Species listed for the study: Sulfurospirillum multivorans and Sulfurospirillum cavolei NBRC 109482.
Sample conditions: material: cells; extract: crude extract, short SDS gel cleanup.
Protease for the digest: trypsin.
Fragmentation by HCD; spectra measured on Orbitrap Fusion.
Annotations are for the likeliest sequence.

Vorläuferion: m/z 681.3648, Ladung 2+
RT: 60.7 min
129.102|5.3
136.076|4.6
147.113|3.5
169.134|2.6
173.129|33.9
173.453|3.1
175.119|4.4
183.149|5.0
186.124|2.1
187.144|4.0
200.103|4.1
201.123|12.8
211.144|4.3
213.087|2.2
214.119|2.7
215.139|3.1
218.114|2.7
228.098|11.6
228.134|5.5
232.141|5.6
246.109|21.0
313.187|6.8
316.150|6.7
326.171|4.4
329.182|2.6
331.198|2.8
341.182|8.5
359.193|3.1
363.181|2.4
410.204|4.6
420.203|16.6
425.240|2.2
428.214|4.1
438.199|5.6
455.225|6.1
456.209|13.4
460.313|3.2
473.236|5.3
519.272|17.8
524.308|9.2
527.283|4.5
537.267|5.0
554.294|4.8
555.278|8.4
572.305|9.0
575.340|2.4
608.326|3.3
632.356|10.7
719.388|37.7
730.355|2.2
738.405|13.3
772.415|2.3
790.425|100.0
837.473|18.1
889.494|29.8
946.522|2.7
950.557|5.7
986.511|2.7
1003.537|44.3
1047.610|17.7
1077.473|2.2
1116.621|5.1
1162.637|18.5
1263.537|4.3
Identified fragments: 175.12 -> y1 | 186.12 -> int(NV-CO) | 187.14 -> int(TL-CO) | 214.12 -> int(NV) | 215.14 -> int(TL) | 218.11 -> a3 | 228.10 -> b3-H2O | 228.13 -> int(LN) | 232.14 -> y2 | 246.11 -> b3 | 329.18 -> int(TLN) | 331.20 -> a4 | 341.18 -> b4-H2O | 359.19 -> b4 | 363.18 -> y3 | 420.20 -> y4 | 455.23 -> b5-H2O | 456.21 -> b5-NH3 | 473.24 -> b5 | 519.27 -> y5 | 554.29 -> b6-H2O | 555.28 -> b6-NH3 | 572.31 -> b6 | 632.36 -> y6 | 719.39 -> y7 | 772.42 -> y8-H2O | 790.43 -> y8 | 889.49 -> y9 | 986.51 -> y10-NH3 | 1003.54 -> y10 | 1116.62 -> y11
Assignment: SGTLNVASIVGMGR, 99%
Modifications: none; Precursor error: +1.3 ppm; Intensity explained: 63%; Backbone bonds with an ion: 11 of 13; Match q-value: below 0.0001; Protein match: cysteine desulfurase (iscS, A0AA86AR46); Position in protein: 237-250; Protein's organism: Sulfurospirillum multivorans; Neutral mass: 1360.715 Da; Order taken from the database: S1-T3
Likely also present: TVDPIVYDLTVK (2+), giving 147.11 -> y1 | 201.12 -> b2 | 316.15 -> b3 | 460.31 -> y4 | 575.34 -> y5 | 738.41 -> y6 | 837.47 -> y7 | 950.56 -> y8 | 1047.61 -> y9 | 1162.64 -> y10